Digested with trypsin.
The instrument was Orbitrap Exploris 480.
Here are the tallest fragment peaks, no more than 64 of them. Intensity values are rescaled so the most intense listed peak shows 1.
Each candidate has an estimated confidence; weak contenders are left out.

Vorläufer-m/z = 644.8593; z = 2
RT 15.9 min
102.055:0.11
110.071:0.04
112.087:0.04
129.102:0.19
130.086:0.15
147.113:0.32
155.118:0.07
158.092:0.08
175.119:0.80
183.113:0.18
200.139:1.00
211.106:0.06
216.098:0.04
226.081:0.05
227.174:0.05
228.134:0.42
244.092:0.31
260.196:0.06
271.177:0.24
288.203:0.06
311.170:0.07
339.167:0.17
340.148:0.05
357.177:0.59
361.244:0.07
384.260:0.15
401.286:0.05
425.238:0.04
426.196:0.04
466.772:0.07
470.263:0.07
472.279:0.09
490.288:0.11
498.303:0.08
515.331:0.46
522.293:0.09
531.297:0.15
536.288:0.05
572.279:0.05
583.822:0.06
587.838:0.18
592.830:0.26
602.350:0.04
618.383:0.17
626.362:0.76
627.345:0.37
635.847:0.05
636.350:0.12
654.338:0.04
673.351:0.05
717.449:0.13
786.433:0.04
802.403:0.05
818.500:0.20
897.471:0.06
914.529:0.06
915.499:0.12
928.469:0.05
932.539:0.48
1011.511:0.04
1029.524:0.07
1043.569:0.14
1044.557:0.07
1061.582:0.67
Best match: NLENTVKETIK
Estimated confidence: very high
Runners-up: none in contention
Modified residues: none | Formula: C55H97N15O20 | Calculated monoisotopic mass: 1287.7034 Da | Mass error: +0.5 ppm | Explained intensity: 59% | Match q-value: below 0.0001 | Residues the ladder does not order: none
Fragment assignments:
102.055:0.11 (immonium E)
110.071:0.04 (unassigned)
112.087:0.04 (unassigned)
129.102:0.19 (y1-H2O)
130.086:0.15 (y1-NH3)
147.113:0.32 (y1)
155.118:0.07 (unassigned)
158.092:0.08 (unassigned)
175.119:0.80 (unassigned)
183.113:0.18 (unassigned)
200.139:1.00 (a2)
211.106:0.06 (b2-NH3)
216.098:0.04 (internal-NT)
226.081:0.05 (internal-EN-H2O)
227.174:0.05 (unassigned)
228.134:0.42 (b2)
244.092:0.31 (internal-EN)
260.196:0.06 (y2)
271.177:0.24 (unassigned)
288.203:0.06 (unassigned)
311.170:0.07 (unassigned)
339.167:0.17 (b3-H2O)
340.148:0.05 (b3-NH3)
357.177:0.59 (b3)
361.244:0.07 (y3)
384.260:0.15 (unassigned)
401.286:0.05 (unassigned)
425.238:0.04 (unassigned)
426.196:0.04 (unassigned)
466.772:0.07 (y8 2+)
470.263:0.07 (unassigned)
472.279:0.09 (y4-H2O)
490.288:0.11 (y4)
498.303:0.08 (unassigned)
515.331:0.46 (unassigned)
522.293:0.09 (y9-H2O 2+)
531.297:0.15 (y9 2+)
536.288:0.05 (unassigned)
572.279:0.05 (unassigned)
583.822:0.06 (unassigned)
587.838:0.18 (y10 2+)
592.830:0.26 (unassigned)
602.350:0.04 (unassigned)
618.383:0.17 (y5)
626.362:0.76 (unassigned)
627.345:0.37 (unassigned)
635.847:0.05 (prec-H2O 2+)
636.350:0.12 (prec-NH3 2+)
654.338:0.04 (unassigned)
673.351:0.05 (unassigned)
717.449:0.13 (y6)
786.433:0.04 (unassigned)
802.403:0.05 (unassigned)
818.500:0.20 (y7)
897.471:0.06 (unassigned)
914.529:0.06 (y8-H2O)
915.499:0.12 (unassigned)
928.469:0.05 (b8)
932.539:0.48 (y8)
1011.511:0.04 (b9-H2O)
1029.524:0.07 (b9)
1043.569:0.14 (y9-H2O)
1044.557:0.07 (y9-NH3)
1061.582:0.67 (y9)